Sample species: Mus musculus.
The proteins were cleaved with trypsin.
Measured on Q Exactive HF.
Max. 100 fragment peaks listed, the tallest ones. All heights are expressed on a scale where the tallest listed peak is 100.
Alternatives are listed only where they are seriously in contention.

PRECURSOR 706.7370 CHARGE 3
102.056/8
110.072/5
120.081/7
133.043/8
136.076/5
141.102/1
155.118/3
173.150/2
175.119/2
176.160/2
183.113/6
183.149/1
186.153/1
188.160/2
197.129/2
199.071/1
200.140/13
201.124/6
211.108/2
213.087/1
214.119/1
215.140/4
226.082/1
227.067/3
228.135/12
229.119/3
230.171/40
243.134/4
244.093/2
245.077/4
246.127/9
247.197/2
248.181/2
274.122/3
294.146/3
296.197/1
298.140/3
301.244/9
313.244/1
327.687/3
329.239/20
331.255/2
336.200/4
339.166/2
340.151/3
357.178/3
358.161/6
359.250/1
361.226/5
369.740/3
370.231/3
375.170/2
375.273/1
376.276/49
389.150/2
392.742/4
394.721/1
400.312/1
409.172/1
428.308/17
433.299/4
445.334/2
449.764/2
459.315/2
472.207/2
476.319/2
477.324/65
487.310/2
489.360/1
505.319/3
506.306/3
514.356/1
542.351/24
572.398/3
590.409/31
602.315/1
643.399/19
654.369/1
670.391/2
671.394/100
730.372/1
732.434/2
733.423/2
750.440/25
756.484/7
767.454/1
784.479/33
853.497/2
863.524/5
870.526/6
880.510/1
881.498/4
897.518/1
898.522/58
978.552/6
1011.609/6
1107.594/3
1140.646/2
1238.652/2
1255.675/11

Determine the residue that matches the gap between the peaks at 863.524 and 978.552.
They sit 115.028 apart, and that matches aspartate (D) (residue mass 115.027).

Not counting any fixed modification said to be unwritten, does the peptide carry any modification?
Yes, namely a TMT 6/10/11-plex tag on the N-terminus, carbamidomethylation on C11 and a TMT 6/10/11-plex tag on K14.

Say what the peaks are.
- y1, 376.276
- y2, 477.324
- y3, 590.409
- y4, 750.440
- y5, 863.524
- y6, 978.552
- y7, 1107.594
- b1, 329.239
- b2, 428.308
- b3, 542.351
- b4, 671.394
- b5, 784.479
- b6, 898.522
- b7, 1011.609
- b8, 1140.646
- b9, 1255.675
- y1-17, 359.250
- y2-18, 459.315
- y3-18, 572.398
- y4-18, 732.434
- b4-17, 654.369
- b5-17, 767.454
- b6-18, 880.510
- b6-17, 881.498
- b9-17, 1238.652
- a1, 301.244
- a2, 400.312
- a3, 514.356
- a4, 643.399
- a5, 756.484
- a6, 870.526
- int LT-18, 197.129
- int IN-28, 200.140
- int DL-28, 201.124
- int VN, 214.119
- int LT, 215.140
- int NE-18, 226.082
- int ED-18, 227.067
- int IN, 228.135
- int DL, 229.119
- int EI, 243.134
- int NE, 244.093
- int ED, 245.077
- int LC[Carbamidomethyl]-28, 246.127
- int LC[Carbamidomethyl], 274.122
- int NEI-18, 339.166
- int IED-18, 340.151
- int NEI, 357.178
- int IED, 358.161
- int C[Carbamidomethyl]LT, 375.170
- int DLC[Carbamidomethyl], 389.150
- int NIED, 472.207
- immonium E, 102.056
- immonium C(cam), 133.043
- intact tag, 230.171

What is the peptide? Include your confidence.
[TMT6plex]-VVNEINIEDLC[Carbamidomethyl]LTK[TMT6plex] (very strong, 99%)

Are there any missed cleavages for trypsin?
There are none.

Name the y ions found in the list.
y1, y2, y3, y4, y5, y6 and y7.

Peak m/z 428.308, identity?
The ion b2 accounts for m/z 428.308: the first 2 residues (VV), charge 1+.